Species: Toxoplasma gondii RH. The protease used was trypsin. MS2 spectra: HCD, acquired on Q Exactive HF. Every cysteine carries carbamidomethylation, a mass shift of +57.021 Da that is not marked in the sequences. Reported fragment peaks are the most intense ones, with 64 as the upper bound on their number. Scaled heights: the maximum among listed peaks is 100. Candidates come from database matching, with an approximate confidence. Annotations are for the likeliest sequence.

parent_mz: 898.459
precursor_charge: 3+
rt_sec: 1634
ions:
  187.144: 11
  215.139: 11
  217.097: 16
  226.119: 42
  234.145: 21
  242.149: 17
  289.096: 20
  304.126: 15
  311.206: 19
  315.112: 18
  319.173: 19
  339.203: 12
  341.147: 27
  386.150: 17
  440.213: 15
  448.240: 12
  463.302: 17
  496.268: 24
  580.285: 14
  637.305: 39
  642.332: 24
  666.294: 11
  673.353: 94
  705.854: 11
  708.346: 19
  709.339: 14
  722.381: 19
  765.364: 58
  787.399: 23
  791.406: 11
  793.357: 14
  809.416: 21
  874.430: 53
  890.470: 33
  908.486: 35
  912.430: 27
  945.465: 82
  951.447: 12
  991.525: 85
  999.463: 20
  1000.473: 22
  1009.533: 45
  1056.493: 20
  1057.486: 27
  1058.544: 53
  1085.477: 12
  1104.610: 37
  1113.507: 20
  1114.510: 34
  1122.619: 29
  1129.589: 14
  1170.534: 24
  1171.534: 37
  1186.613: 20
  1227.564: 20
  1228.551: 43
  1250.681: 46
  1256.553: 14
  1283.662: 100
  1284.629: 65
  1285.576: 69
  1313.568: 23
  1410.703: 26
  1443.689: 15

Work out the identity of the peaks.
187.144  int(TI-CO)
215.139  int(TI)
226.119  int(PQ)
234.145  y2
242.149  int(IQ)
289.096  int(QC)
315.112  int(CPG)
339.203  int(PGAI)
341.147  int(PQD)
386.150  int(QCP)
440.213  int(PQDV)
448.240  y4
463.302  b4
496.268  b10-H2O(2+)
642.332  y13(2+)
673.353  y6
705.854  b13(2+)
722.381  b7
787.399  y7
791.406  b8-H2O
809.416  b8
874.430  y8
890.470  b9-H2O
908.486  b9
945.465  y9
991.525  b10-H2O
1009.533  b10
1058.544  y10
1104.610  b11-H2O
1122.619  b11
1129.589  y11
1186.613  y12
1250.681  b12
1283.662  y13
1410.703  b13
1443.689  y14

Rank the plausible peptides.
ILVHSGDSVTIQCPGAIASNPQDVSK, 99%